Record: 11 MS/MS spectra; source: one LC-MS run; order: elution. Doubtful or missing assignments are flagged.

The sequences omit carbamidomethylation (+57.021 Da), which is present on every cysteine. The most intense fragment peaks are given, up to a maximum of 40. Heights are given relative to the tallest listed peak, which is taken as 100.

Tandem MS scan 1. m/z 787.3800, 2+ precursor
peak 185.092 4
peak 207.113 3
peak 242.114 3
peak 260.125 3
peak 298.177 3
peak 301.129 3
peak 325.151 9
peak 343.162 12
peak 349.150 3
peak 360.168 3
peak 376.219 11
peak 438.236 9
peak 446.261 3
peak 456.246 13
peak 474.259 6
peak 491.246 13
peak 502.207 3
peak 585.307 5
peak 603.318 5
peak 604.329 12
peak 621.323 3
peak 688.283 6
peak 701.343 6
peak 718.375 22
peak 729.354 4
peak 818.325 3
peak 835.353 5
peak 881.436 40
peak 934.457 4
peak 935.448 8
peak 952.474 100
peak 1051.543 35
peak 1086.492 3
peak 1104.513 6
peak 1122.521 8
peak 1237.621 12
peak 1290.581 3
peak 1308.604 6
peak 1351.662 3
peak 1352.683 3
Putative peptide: KQMDSQAYFDALR at M+1
Match confidence: 55%
Could also be: none close
Annotated peaks: y4 at 474.26, y5 at 621.32, y5-H2O at 603.32

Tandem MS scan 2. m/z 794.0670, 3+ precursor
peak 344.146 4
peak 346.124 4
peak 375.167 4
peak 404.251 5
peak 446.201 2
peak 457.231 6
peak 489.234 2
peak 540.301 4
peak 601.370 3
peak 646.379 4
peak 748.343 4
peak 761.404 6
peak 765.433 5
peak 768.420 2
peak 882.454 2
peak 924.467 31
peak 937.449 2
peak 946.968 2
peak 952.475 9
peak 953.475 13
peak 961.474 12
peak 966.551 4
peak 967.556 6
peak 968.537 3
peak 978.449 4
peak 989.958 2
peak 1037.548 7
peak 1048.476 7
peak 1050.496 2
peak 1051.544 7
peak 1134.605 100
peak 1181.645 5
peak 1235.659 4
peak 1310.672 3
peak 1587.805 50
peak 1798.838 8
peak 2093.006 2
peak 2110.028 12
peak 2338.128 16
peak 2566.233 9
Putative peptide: VWQAFCVLLNVNSVGVMGDNR at M+2
Match confidence: 40%
Could also be: NYPASSSPKQTLYIDPVDEKK 5%
Another sequence also explains some of the peaks.
Annotated peaks (top candidate): y7 at 748.34, y10 at 1048.48, y19 at 2093.01

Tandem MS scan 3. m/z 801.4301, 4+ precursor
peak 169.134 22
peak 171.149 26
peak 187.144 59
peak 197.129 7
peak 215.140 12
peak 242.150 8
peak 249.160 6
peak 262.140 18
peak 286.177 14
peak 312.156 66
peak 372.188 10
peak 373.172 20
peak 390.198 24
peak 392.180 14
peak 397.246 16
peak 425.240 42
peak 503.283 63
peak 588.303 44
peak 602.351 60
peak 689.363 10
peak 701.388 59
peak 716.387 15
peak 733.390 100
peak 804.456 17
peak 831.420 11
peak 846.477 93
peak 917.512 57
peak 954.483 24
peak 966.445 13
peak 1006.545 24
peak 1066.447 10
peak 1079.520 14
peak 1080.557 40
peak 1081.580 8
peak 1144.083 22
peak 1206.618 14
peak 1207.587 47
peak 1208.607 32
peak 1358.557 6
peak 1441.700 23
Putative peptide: VVPVDIYLP[+15.9949]GCAPRPETLQYALMVLQDK at M+1
Match confidence: 55%
Could also be: VVP[+15.9949]VDIYLPGCAPRPETLQYALMVLQDK at M+1 30%
The peaks do not settle the modification site.
Annotated peaks (top candidate): y2 at 262.14, y3 at 390.20, y4 at 503.28, y5 at 602.35, y6 at 733.39, y7 at 846.48, y8 at 917.51, y21^2 at 1208.61, y3-H2O at 372.19, y3-NH3 at 373.17, a2 at 171.15, int VP-CO at 169.13, int TL-CO at 187.14, int VP at 197.13, int TL at 215.14, int LQ at 242.15, int PVD at 312.16, int DIY at 392.18, int PVDI at 425.24, int PVDIY at 588.30, int PVDIYL at 701.39

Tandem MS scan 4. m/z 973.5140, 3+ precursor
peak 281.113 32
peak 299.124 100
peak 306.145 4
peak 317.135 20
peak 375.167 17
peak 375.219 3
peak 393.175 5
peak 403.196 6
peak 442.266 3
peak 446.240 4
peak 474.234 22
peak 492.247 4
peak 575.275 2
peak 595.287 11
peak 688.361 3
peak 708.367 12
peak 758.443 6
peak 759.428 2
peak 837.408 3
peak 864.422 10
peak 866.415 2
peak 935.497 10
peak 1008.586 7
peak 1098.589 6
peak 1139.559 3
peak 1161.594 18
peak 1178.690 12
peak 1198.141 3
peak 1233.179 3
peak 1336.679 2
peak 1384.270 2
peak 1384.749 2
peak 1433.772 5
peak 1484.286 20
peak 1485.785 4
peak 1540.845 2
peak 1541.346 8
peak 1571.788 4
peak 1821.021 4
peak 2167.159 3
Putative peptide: ASFSILSIFKIGVGPSSSHTIGPMEAGAR at M+1
Match confidence: 60%
Could also be: none close
Annotated peaks: y11 at 1139.56, b3 at 306.15, b4 at 393.18, b15^2 at 759.43, b27^2 at 1336.68, y24-NH3^2 at 1198.14, b4-H2O at 375.17, b7-H2O at 688.36

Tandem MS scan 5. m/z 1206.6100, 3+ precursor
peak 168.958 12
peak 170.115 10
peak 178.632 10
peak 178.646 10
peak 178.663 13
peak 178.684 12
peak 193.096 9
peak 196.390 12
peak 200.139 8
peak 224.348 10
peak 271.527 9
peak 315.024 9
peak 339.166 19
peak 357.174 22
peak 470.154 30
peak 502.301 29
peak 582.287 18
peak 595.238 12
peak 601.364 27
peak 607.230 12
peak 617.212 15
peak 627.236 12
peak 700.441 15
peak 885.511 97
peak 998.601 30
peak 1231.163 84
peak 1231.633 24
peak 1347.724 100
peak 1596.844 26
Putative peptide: SLALSLSFNPVGAEEDGGFMTFGYELGQVVQQVK
Match confidence: 60%
Could also be: none close
Annotated peaks: y4 at 502.30, y5 at 601.36, y6 at 700.44, y8 at 885.51, y9 at 998.60, y12 at 1347.72, int VGAE at 357.17

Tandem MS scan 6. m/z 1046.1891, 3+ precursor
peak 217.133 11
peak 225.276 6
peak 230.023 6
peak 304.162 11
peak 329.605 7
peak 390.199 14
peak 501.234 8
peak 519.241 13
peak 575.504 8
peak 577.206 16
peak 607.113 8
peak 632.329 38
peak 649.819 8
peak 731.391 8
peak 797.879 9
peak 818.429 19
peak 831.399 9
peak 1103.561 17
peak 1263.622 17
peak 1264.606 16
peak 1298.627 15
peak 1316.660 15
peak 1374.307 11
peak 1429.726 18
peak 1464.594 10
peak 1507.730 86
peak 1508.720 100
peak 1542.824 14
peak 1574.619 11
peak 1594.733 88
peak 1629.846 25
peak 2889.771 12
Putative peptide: GHFSLLDSGTSVLLLSPFCGDLSVLENEK at M+2
Match confidence: 90%
Could also be: none close
Annotated peaks: y3 at 390.20, y4 at 519.24, y5 at 632.33, y6 at 731.39, y7 at 818.43, y10 at 1103.56, y13 at 1507.73, y14 at 1594.73, y14^2 at 797.88, y4-H2O at 501.23, int PFCGD at 577.21, y13 M+1 at 1508.72

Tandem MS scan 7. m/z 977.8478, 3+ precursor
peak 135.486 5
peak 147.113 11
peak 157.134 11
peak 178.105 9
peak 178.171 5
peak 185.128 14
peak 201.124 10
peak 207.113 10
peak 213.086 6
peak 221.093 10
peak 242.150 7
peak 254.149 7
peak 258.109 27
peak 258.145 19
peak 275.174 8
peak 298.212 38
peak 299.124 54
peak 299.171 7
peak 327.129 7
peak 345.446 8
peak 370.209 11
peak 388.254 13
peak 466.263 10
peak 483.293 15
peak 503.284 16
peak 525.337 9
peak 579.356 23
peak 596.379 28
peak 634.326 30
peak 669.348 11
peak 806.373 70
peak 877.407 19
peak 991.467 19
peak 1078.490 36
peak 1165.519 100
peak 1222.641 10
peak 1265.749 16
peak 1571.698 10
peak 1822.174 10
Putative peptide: LAILNAP[+15.9949]ITLEDIQELSSNAGDMDLQK at M+3
Match confidence: 90%
Could also be: none close
Annotated peaks: y1 at 147.11, y2 at 275.17, y3 at 388.25, y4 at 503.28, y5 at 634.33, y7 at 806.37, y8 at 877.41, y9 at 991.47, y10 at 1078.49, y11 at 1165.52, b2 at 185.13, b3 at 298.21, b5 at 525.34, b6 at 596.38, y2-NH3 at 258.15, b6-NH3 at 579.36, a2 at 157.13, int LS at 201.12, int IQ at 242.15, int QE at 258.11, int LNA at 299.17

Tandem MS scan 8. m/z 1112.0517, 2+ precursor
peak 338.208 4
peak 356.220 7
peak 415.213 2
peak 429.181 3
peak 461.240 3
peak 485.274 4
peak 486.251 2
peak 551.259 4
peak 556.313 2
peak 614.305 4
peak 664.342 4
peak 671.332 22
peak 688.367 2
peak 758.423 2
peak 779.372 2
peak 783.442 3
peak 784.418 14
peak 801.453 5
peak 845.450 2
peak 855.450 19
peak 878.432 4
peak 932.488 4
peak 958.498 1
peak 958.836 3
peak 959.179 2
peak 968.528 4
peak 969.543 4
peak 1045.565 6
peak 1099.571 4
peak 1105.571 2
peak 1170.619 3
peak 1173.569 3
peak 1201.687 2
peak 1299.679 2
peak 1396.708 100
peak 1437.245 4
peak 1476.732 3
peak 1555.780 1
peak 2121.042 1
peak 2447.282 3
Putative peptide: FGDFVEDKNIVSSIDHIMR at M+1
Match confidence: 60%
Could also be: none close
Annotated peaks: y4 at 556.31, y5 at 671.33, y6 at 784.42, y10 at 1170.62

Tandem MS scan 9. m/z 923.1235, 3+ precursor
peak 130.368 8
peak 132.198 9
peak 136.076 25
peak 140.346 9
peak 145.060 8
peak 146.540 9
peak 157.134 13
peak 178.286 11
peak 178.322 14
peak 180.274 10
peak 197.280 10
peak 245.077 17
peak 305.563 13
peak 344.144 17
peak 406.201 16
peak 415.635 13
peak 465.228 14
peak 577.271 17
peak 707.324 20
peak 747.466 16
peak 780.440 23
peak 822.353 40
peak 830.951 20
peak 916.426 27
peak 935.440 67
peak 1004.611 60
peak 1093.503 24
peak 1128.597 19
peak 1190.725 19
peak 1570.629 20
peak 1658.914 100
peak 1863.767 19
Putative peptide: DAMKMTDLEAQ[+0.9840]KLGSVLLSDVEMGGK
Match confidence: 50%
Could also be: DAMKMTDLEAQKLGSVLLSDVEMGGK at M+1 10%
The extra dalton could be deamidation or an isotope peak.
Annotated peaks (top candidate): y8 at 822.35, y9 at 935.44

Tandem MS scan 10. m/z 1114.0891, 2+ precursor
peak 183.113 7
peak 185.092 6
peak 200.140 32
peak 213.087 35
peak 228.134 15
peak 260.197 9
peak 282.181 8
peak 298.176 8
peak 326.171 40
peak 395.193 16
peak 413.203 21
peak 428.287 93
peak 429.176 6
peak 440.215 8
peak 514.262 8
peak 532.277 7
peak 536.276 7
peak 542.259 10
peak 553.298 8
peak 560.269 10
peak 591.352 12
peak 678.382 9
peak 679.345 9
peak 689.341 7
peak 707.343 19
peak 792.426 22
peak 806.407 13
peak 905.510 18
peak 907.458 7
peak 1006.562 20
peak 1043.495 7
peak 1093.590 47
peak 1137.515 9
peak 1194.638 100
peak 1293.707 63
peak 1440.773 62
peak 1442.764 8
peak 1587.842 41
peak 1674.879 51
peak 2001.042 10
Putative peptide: NLPDLSFFVTSTLNSYPALK
Match confidence: 75%
Could also be: none close
Annotated peaks: y2 at 260.20, y4 at 428.29, y5 at 591.35, y6 at 678.38, y7 at 792.43, y8 at 905.51, y9 at 1006.56, y10 at 1093.59, y11 at 1194.64, y12 at 1293.71, y13 at 1440.77, y14 at 1587.84, y15 at 1674.88, b2 at 228.13, b4 at 440.22, b5 at 553.30, b5-NH3 at 536.28, a2 at 200.14, int PD-CO at 185.09, int PD at 213.09, int PAL at 282.18, int LPD at 326.17, int PDLS at 413.20, int PDLSF at 560.27, int PDLSFF at 707.34

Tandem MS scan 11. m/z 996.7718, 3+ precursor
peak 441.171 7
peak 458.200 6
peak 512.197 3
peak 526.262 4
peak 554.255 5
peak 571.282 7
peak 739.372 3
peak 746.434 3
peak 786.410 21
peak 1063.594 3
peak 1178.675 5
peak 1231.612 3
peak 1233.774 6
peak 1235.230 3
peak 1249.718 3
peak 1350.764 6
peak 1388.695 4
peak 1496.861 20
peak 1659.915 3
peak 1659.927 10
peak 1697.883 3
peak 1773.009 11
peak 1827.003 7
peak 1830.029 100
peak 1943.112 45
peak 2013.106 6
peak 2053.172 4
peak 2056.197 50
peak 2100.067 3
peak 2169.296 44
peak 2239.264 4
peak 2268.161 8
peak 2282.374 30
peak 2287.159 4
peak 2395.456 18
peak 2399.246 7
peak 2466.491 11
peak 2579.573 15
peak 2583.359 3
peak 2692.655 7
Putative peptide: no reliable match

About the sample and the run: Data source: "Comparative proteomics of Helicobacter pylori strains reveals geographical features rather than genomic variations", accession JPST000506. Recorded for this sample: organism: Helicobacter pylori. The proteins were cleaved with trypsin.